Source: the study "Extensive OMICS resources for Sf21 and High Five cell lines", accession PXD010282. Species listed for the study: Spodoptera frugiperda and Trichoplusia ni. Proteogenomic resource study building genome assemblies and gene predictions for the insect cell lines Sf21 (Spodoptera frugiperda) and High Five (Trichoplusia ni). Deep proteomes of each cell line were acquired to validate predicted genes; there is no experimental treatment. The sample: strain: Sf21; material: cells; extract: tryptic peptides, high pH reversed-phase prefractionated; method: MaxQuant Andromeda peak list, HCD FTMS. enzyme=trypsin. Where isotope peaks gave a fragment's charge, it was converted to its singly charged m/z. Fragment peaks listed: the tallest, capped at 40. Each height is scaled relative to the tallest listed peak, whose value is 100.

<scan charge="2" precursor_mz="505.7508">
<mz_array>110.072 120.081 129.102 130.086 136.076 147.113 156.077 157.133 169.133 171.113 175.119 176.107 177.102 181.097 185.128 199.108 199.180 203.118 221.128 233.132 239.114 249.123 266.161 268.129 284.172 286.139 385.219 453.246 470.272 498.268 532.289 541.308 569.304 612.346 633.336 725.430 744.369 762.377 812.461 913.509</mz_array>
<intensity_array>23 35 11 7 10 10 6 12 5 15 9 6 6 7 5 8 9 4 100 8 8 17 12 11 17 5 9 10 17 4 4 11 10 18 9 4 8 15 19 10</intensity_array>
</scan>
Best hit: TFETFTHK, almost certain, 99%
Modifications: none; Molecular formula: C47H67N11O14; Share of listed intensity explained: 56%; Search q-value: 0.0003; Order taken from the database: T1-F2
Peak labels: 110.07: immonium H, 120.08: immonium F, 129.10: y1-H2O, 130.09: y1-NH3, 147.11: y1, 221.13: a2, 239.11: internal TH, 249.12: b2, 266.16: y2-H2O, 284.17: y2, 385.22: y3, 532.29: y4, 633.34: y5, 744.37: y6-H2O, 762.38: y6